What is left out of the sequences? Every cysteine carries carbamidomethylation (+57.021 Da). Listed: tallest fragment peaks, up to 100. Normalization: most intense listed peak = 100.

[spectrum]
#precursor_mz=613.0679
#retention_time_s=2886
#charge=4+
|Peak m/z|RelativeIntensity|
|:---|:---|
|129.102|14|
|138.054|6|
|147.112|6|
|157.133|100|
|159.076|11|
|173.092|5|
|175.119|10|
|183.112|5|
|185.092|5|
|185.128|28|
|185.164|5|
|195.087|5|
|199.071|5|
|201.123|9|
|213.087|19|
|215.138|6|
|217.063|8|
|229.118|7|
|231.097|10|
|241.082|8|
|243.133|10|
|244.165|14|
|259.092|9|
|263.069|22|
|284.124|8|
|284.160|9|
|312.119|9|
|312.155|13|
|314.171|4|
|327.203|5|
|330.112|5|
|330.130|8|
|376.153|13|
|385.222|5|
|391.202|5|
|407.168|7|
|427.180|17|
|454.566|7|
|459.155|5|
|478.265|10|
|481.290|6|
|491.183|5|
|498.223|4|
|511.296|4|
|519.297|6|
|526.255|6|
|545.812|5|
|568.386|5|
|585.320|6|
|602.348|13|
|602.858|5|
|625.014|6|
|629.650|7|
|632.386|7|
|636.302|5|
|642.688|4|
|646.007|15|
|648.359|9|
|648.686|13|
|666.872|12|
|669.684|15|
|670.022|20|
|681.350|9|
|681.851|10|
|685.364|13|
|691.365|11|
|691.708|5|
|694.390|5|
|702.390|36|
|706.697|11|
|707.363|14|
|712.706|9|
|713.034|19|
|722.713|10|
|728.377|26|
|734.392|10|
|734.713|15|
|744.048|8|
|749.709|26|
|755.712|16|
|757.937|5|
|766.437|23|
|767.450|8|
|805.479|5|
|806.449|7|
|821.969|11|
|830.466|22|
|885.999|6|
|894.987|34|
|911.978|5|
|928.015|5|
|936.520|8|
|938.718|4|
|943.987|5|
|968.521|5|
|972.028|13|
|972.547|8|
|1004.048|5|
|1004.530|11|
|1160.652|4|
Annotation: 175.12 -> y1, 481.29 -> y7++, 545.81 -> y8++, 602.35 -> y9++, 666.87 -> y10++, 702.39 -> y11++, 766.44 -> y12++, 511.30 -> y12+++, 830.47 -> y13++, 894.99 -> y14++, 646.01 -> y15+++, 669.68 -> y16+++, 712.71 -> y17+++, 755.71 -> y18+++, 185.13 -> b2, 314.17 -> b3, 157.13 -> a2, 312.12 -> int(EEA-H2O), 330.13 -> int(EEA), 670.02 -> y16+++ isotope, 713.03 -> y17+++ isotope
ID: ALEEAM(ox)EQKAELERLNKQFR
Probability: 0.99
Chemical formula: C104H173N31O35S
Bond coverage: 13 of 19
From protein: Myosin-9 (MYH9, P35579)
Measured neutral mass: 2448.242 Da
Order taken from the database: A1-L2, R14-F19

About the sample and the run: Sample origin: Homo sapiens. Sample conditions: clinical group: histologically normal; time: fetal; material: gut; extract: basic reversed-phase peptide fractionation; method: basic reversed-phase fractionation, LTQ Orbitrap Elite; fraction: 10. The digest was prepared with trypsin. Spectra were acquired by HCD fragmentation.